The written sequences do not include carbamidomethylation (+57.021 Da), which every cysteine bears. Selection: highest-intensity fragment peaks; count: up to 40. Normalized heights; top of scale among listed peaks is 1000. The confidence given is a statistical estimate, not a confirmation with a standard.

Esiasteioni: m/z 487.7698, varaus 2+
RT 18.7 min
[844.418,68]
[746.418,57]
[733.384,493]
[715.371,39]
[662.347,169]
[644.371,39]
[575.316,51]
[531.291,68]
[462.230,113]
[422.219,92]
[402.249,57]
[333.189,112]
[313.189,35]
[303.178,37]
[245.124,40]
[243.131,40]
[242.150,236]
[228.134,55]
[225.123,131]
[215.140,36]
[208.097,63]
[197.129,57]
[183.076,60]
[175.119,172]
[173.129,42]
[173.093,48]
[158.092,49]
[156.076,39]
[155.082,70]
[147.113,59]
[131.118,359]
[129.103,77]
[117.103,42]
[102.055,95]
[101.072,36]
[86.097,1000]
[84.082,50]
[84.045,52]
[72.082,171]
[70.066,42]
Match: LQASIEASR 99%
Molecular formula: C40H71N13O15; Theoretical neutral mass: 973.5193 Da; Mass error: +5.9 ppm; Share of listed intensity explained: 66%; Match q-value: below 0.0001; Protein: WH2 domain-containing protein (A0ABI7XFK7); Observed mass: 973.525 Da; Residues whose order the peaks leave open: L1-Q2, A7-S8
Marked peaks: imm E-H2O = 84.045, imm L/I = 86.097, imm Q = 101.072, imm E = 102.055, y1-NH3 = 158.092, y1 = 175.119, b2-NH3 = 225.123, b2 = 242.150, y2-NH3 = 245.124, b3 = 313.189, y3 = 333.189, y8-H2O(2+) = 422.219, y4 = 462.230, y5 = 575.316, y6 = 662.347, y7-H2O = 715.371, y7 = 733.384, y8-NH3 = 844.418

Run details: Source organism: Felis catus. Resource study building a PeptideAtlas of the domestic cat proteome from immortalized feline cell lines, several tissues and serum using DDA proteomics. Tissues come from a single healthy cat, acquired as technical replicate runs; the aim is identification coverage, not comparison between groups. Sample conditions: material: brain tissue; health: healthy. Cleavage enzyme: trypsin. MS2 spectra: HCD, acquired on Q Exactive HF.